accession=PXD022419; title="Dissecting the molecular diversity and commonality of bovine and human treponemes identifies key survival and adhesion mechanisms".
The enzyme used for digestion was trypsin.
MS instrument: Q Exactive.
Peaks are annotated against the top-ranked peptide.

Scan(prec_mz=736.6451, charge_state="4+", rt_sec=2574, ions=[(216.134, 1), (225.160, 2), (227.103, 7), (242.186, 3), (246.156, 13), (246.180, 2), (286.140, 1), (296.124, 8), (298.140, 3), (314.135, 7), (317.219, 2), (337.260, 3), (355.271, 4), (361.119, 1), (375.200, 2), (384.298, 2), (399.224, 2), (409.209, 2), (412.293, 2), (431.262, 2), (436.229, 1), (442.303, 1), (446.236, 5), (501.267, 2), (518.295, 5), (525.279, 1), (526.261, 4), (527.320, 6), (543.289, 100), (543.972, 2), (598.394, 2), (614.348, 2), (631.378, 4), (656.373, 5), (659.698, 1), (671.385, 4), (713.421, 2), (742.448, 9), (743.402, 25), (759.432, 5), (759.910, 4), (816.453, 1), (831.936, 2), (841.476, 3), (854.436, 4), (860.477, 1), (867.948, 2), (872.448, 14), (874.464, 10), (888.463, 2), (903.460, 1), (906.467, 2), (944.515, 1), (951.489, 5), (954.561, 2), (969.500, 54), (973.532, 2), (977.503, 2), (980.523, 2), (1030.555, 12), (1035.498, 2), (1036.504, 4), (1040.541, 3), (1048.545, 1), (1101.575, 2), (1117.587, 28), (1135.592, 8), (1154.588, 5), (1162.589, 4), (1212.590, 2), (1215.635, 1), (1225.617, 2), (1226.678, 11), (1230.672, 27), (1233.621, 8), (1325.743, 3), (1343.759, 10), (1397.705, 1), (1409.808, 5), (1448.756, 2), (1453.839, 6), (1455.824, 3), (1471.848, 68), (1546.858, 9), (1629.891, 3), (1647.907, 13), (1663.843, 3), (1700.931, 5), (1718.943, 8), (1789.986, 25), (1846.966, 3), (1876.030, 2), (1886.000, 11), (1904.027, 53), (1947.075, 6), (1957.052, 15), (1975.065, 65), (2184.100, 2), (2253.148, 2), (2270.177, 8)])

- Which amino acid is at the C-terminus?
  R, arginine.

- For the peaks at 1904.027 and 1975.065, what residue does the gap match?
  Between the peaks lies a gap of 71.038, matching alanine (A), for which the residue mass is 71.037.

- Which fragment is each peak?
  216.13	internal-SK
225.16	b2-NH3
227.10	internal-PE
242.19	b2
246.16	y2
286.14	internal-GID
296.12	internal-PES-H2O
298.14	internal-APE
314.14	internal-PES
375.20	y3
384.30	a4
399.22	internal-IGID
412.29	b4
446.24	y4
525.28	y5-H2O
526.26	y5-NH3
527.32	b5
543.29	y5
614.35	b6
656.37	y6
742.45	b7
743.40	y7
854.44	y8-H2O
872.45	y8
951.49	y9-H2O
969.50	y9
1040.54	y10
1135.59	b23-H2O++
1154.59	y11
1225.62	y12
1397.71	y14
1409.81	b14
1546.86	b15
1629.89	b16-H2O
1647.91	b16
1700.93	b17-H2O
1718.94	b17
1789.99	b18
1876.03	a19
1886.00	b19-H2O
1904.03	b19
1947.08	a20
1957.05	b20-H2O
1975.07	b20
2270.18	b23-H2O

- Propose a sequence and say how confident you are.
  KIGIDSKPLSVEAAHTAANAPESIPAEAR
Est. probability: 98%
Likely co-fragmented peptide: KLLSGVDQISNAVK (2+), giving y2 246.18, y3 317.22, b3 355.27, y4 431.26, b4 442.30, y5 518.30, b6 598.39, y6 631.38, b7 713.42, y7 759.43, b8 841.48, y8 874.46, b9 954.56, y9 973.53, y10 1030.56, y11 1117.59, b12 1226.68, y12 1230.67, b13 1325.74, y13 1343.76